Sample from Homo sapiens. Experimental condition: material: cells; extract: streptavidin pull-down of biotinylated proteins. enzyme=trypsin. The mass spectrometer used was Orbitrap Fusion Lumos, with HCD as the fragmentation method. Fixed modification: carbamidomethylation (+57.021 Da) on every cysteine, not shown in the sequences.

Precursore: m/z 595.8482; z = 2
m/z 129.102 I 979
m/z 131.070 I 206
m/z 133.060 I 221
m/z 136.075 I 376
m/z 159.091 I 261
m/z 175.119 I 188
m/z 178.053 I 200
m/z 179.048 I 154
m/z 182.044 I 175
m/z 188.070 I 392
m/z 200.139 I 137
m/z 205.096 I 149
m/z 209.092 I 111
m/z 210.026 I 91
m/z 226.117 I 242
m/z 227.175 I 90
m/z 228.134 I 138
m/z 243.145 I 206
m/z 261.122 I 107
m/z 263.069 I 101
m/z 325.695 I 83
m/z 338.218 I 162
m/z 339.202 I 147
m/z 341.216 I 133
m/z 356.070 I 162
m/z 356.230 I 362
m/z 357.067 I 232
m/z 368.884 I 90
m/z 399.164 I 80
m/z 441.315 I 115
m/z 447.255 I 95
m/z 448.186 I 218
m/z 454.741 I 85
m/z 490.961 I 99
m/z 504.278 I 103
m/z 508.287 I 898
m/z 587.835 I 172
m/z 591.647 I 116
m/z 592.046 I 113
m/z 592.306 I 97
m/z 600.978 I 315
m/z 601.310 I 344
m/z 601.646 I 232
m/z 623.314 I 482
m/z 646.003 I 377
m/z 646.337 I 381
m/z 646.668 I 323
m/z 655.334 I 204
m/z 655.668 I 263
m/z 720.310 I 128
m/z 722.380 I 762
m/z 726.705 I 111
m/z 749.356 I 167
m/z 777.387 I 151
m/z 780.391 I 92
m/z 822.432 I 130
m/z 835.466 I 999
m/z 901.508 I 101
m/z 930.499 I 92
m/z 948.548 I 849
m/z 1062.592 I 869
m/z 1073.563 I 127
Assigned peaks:
* 175.119 = y1 +R
* 508.287 = y4 +YGL
* 623.314 = y5 +D
* 722.380 = y6 +V
* 835.466 = y7 +L
* 948.548 = y8 +I
* 1062.592 = y9 +N
* 243.145 = b2 +KN
* 356.230 = b3 +I
* 226.117 = b2-NH3
* 338.218 = b3-H2O
* 339.202 = b3-NH3
* 200.139 = internal-NI-CO
* 227.175 = internal-IL
* 228.134 = internal-NI
* 341.216 = internal-NIL
* 136.075 = immonium Y
What it could be:
1. KNILVDYGLR - almost certain
Calculated mass: 1189.6819 Da | Precursor error: -0.1 ppm | Bond coverage: 7 of 9 | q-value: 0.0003 | Protein: Acetyl-CoA carboxylase 2 (ACACB, O00763) | Residues: 1450-1459 | Species: Homo sapiens | Measured neutral mass: 1189.682 Da | Residues whose order the peaks leave open: Y7-L9